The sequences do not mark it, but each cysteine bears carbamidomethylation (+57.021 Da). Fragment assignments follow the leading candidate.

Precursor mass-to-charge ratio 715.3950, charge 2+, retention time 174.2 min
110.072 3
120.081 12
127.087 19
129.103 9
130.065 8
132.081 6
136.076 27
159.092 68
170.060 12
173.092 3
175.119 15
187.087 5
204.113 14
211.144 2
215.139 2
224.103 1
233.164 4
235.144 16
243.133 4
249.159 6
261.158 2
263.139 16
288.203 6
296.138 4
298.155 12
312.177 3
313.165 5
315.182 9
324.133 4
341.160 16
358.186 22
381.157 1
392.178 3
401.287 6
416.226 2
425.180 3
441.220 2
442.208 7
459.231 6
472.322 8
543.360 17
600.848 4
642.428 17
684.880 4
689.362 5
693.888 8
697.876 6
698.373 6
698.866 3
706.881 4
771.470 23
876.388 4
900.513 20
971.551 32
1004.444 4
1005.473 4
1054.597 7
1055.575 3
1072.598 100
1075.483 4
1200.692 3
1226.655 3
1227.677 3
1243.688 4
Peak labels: y(1) (175.12) | y(2) (288.20) | y(3) (401.29) | y(4) (472.32) | y(5) (543.36) | y(6) (642.43) | y(7) (771.47) | y(8) (900.51) | y(9) (971.55) | y(10) (1072.60) | y(11) (1200.69) | y(11)++ (600.85) | b(2) (358.19) | b(3) (459.23) | y(10)-NH3 (1055.58) | b(2)-NH3 (341.16) | b(3)-H2O (441.22) | b(3)-NH3 (442.21) | p-NH3++ (706.88) | internal TA (173.09) | immonium W (159.09)
Assignment: [Carbamyl]-WKTAEEVAALIR
How sure: probable
Modifications: carbamylation on the N-terminus
Calculated monoisotopic mass: 1428.7725 Da
Precursor error: +2.1 ppm
Intensity explained: 58%
Taxon: Homo sapiens
Stretches of unproven order: none

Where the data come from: The sample was sourced from Homo sapiens. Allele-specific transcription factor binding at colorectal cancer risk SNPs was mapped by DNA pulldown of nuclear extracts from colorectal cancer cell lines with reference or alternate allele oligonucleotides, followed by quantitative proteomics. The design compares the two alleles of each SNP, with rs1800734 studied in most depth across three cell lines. Conditions of this sample: strain: LoVo. For digestion, trypsin was used. Fragmented by HCD.